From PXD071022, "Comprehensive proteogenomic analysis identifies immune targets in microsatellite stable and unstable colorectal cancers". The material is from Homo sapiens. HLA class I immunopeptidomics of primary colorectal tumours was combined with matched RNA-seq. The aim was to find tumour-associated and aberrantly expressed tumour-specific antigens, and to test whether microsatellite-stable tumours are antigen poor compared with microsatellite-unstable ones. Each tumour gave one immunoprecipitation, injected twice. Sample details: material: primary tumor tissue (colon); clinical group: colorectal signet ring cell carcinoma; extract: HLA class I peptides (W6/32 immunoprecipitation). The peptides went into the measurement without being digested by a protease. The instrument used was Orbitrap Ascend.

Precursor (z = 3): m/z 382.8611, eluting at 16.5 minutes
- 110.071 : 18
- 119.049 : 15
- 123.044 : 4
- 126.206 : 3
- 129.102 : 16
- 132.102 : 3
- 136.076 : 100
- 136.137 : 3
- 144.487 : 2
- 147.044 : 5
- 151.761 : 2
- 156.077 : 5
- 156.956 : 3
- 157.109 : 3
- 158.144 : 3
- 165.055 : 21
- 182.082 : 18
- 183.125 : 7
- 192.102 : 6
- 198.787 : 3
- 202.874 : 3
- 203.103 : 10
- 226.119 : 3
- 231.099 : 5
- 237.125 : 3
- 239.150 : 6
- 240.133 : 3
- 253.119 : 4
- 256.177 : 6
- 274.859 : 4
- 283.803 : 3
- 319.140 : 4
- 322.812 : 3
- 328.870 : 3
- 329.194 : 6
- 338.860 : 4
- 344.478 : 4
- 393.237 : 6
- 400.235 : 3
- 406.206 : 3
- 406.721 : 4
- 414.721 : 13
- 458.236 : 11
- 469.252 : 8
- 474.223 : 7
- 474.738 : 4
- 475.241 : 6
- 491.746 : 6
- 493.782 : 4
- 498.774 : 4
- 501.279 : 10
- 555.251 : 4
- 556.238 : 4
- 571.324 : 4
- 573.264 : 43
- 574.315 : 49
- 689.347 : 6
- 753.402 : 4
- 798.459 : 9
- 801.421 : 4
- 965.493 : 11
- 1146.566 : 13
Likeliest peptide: RATEDVRHY (0.99)
Modifications: none | Elemental formula: C48H75N17O16 | Calculated monoisotopic mass: 1145.5578 Da | Precursor mass error: +3.2 ppm | Cleavages seen: 6 of 8 | Protein match: Sushi, nidogen and EGF-like domain-containing protein 1 (SNED1, Q8TER0) | Position in protein: 129-137 | Protein's organism: Homo sapiens | Neutral mass: 1145.561 Da | Residues whose order the peaks leave open: R1-T3
Fragment annotation: [(182.082, "y1"), (319.140, "y2"), (475.241, "y3"), (574.315, "y4"), (329.194, "b3"), (458.236, "b4"), (573.264, "b5"), (414.721, "b7²⁺"), (965.493, "b8"), (555.251, "b5-H2O"), (556.238, "b5-NH3"), (406.206, "b7-NH3²⁺"), (474.738, "b8-NH3²⁺"), (1146.566, "precursor"), (203.103, "internal-TE-CO"), (231.099, "internal-TE"), (256.177, "internal-VR"), (393.237, "internal-VRH"), (110.071, "imm(H)"), (136.076, "imm(Y)")]